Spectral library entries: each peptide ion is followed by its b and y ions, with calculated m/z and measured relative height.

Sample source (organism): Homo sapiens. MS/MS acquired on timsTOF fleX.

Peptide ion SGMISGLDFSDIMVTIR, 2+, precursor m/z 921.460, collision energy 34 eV
<pre>
276.1013 / 71 [b(3)]
389.1853 / 40 [b(4)]
389.2507 / 35 [y(3)]
488.3191 / 79 [y(4)]
533.2388 / 64 [b(6)]
646.3229 / 46 [b(7)]
732.4437 / 45 [y(6)]
908.4182 / 19 [b(9)]
934.5026 / 100 [y(8)]
1196.5980 / 26 [y(10)]
1223.5613 / 9 [b(12)]
1309.6820 / 31 [y(11)]
1453.7356 / 53 [y(13)]
</pre>

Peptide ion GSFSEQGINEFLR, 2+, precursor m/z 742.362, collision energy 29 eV
<pre>
288.2030 / 9 [y(2)]
292.1292 / 17 [b(3)]
379.1612 / 26 [b(4)]
435.2714 / 27 [y(3)]
508.2038 / 50 [b(5)]
564.3140 / 24 [y(4)]
636.2624 / 42 [b(6)]
678.3569 / 83 [y(5)]
693.2839 / 19 [b(7)]
791.4410 / 19 [y(6)]
806.3679 / 31 [b(8)]
848.4625 / 100 [y(7)]
920.4108 / 17 [b(9)]
976.5211 / 45 [y(8)]
1049.4534 / 23 [b(10)]
1105.5636 / 14 [y(9)]
1192.5957 / 16 [y(10)]
1196.5219 / 11 [b(11)]
1309.6060 / 10 [b(12)]
</pre>

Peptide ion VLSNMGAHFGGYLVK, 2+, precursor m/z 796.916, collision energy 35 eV
<pre>
545.2752 / 45 [b(5)]
636.3715 / 100 [y(6)]
673.3338 / 64 [b(7)]
783.4399 / 47 [y(7)]
810.3927 / 46 [b(8)]
920.4988 / 47 [y(8)]
957.4611 / 47 [b(9)]
991.5359 / 55 [y(9)]
1048.5575 / 83 [y(10)]
1179.5979 / 36 [y(11)]
1234.5674 / 44 [b(12)]
1293.6409 / 49 [y(12)]
1347.6514 / 31 [b(13)]
1380.6729 / 37 [y(13)]
</pre>

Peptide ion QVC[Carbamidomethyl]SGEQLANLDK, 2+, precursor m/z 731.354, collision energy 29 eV
<pre>
560.3038 / 100 [y(5)]
661.2610 / 65 [b(6)]
673.3879 / 26 [y(6)]
902.4036 / 86 [b(8)]
973.4407 / 34 [b(9)]
987.5106 / 72 [y(9)]
1074.5426 / 43 [y(10)]
1234.5732 / 43 [y(11)]
</pre>